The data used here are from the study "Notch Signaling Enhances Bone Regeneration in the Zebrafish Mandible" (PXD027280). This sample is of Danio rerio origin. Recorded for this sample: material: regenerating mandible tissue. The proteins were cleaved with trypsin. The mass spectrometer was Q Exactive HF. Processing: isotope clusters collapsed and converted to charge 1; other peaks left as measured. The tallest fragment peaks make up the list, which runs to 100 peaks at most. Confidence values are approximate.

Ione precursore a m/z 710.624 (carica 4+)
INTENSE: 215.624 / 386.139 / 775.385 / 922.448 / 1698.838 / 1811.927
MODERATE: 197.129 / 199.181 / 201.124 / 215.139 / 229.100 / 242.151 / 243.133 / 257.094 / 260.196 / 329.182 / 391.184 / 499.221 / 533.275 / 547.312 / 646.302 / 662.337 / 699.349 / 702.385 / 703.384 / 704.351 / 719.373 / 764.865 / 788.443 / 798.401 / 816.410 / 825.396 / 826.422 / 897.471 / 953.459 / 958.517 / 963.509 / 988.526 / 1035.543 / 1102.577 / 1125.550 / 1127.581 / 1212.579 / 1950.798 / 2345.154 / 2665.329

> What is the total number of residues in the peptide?
27 residues in total.

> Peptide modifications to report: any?
Yes, the peptide bears carbamidomethylation on K16.

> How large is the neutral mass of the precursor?
2838.467 Da; that is (m/z − 1.00728) times 4.

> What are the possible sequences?
GALSGSLETVILGLMK[+57.0215]STAQYDASEIK (confidence 85%)

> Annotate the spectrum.
int(LS)	201.12
int(LE-CO)	215.14
b3	242.15
int(LE)	243.13
y2	260.20
b4	329.18
y5	547.31
y6	662.34
y12^2+	699.35
y13^2+	764.87
b9-H2O	798.40
b9	816.41
y7	825.40
b10-H2O	897.47
y8	953.46
y10	1125.55
y20^2+	1127.58
y11	1212.58
y15	1698.84
y16	1811.93

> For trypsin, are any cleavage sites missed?
Zero missed sites.

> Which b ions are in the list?
b3, b4 and b9.

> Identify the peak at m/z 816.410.
m/z 816.410 corresponds to b9, i.e. the first 9 residues (GALSGSLET), charge 1+.